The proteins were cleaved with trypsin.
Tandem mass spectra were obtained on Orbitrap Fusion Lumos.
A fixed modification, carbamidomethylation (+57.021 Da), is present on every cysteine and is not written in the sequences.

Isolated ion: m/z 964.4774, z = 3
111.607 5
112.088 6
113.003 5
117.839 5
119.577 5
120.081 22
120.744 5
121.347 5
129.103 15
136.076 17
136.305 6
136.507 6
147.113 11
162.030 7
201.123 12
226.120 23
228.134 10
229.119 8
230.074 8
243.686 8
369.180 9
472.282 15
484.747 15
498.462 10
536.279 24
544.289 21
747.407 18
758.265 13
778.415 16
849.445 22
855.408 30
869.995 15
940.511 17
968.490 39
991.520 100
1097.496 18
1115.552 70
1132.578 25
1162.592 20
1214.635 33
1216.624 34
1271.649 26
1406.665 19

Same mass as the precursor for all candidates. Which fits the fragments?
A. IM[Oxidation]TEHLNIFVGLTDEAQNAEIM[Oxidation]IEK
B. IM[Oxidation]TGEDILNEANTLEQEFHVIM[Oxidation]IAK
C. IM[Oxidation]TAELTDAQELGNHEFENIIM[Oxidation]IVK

Pick A, IM[Oxidation]TEHLNIFVGLTDEAQNAEIM[Oxidation]IEK.

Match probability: 99%
Fragment annotation: 147.113 [y1] | 536.279 [y4] | 778.415 [y6] | 849.445 [y7] | 1162.592 [y10] | 1406.665 [y12] | 1132.578 [y20++] | 855.408 [b7] | 968.490 [b8] | 484.747 [b8++] | 1115.552 [b9] | 1214.635 [b10] | 1271.649 [b11] | 129.103 [y1-H2O] | 472.282 [y4-CH4SO] | 228.134 [int(LN)] | 120.081 [F immonium]